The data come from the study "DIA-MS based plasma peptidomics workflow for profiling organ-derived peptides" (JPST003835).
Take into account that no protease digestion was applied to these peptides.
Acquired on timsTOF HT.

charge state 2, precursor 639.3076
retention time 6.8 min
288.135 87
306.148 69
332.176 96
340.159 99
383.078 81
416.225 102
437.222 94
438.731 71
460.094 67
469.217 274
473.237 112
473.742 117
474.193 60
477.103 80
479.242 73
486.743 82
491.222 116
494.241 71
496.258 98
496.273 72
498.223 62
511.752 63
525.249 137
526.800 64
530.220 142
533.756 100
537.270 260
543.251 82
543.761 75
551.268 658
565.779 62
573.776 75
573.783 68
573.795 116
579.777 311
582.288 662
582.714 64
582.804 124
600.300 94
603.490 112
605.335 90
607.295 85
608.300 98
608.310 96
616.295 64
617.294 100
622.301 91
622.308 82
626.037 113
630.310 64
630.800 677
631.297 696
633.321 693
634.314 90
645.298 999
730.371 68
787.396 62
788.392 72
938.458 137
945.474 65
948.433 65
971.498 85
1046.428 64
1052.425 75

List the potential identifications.
NPQRHPGWQGT [very high]

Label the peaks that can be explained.
340.159 (b3); 469.217 (internal PGWQ); 474.193 (y4-17); 479.242 (b4-17); 491.222 (y4); 496.258 (b4); 525.249 (y9-17^2); 533.756 (y9^2); 551.268 (b9^2); 573.776 (y10-17^2); 579.777 (b10^2); 582.288 (y10^2); 616.295 (b5-17); 630.310 (precursor-18^2); 630.800 (precursor-17^2); 631.297 (precursor-17^2 M+1); 633.321 (b5); 645.298 (y6); 730.371 (b6); 787.396 (b7); 938.458 (y8)